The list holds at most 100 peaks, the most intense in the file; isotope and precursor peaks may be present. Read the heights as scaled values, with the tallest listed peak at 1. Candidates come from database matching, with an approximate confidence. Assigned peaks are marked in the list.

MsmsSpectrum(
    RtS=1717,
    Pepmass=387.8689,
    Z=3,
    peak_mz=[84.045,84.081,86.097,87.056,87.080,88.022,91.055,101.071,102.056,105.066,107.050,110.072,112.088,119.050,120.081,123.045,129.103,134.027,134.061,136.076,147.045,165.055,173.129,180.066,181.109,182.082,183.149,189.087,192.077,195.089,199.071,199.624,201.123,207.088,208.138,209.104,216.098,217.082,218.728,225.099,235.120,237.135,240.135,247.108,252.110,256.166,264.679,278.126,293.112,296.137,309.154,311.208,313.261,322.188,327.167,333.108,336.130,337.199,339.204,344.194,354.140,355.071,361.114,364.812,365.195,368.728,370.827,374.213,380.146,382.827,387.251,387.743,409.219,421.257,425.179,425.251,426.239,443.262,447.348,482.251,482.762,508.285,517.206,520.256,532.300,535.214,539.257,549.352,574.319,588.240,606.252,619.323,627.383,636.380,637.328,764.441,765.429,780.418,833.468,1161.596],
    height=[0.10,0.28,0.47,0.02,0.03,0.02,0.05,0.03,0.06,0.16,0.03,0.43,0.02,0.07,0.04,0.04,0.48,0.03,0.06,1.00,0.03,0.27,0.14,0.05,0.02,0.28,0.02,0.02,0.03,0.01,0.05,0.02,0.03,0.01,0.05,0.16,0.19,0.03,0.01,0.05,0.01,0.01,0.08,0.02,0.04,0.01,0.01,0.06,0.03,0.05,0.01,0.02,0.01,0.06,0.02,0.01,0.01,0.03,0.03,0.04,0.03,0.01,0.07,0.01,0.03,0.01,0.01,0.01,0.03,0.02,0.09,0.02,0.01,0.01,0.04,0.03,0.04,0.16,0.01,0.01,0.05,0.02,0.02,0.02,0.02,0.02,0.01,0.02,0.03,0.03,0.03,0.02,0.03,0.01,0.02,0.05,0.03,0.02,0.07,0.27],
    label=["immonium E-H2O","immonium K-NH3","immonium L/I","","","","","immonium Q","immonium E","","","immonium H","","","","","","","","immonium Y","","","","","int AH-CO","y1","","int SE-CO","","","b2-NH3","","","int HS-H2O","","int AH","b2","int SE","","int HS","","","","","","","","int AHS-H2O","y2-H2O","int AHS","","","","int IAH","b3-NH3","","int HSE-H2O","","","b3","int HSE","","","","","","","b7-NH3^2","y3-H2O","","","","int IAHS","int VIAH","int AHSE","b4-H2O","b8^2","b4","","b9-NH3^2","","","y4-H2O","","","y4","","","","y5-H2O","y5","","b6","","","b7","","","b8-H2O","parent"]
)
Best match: SQKVIAHSEY [high, 99%]
PTMs: none
Intensity explained: 63%
Bond coverage: 8 of 9
Protein match: 5-formyltetrahydrofolate cyclo-ligase (MTHFS, P49914)
Location: 37-46
Organism: Homo sapiens
Neutral mass: 1160.585 Da
Order not fixed by the main ion series: S1-Q2

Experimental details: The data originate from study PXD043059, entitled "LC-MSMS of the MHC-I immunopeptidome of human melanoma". The sample under study is from Homo sapiens. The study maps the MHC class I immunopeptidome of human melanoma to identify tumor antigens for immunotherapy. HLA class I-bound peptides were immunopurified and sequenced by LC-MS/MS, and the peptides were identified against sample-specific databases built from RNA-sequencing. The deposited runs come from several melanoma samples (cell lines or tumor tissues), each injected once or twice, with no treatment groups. Sample details: extract: MHC class I immunoprecipitated peptides. Note that the peptides were measured with no protease digestion. Tandem mass spectra were obtained on orbitrap.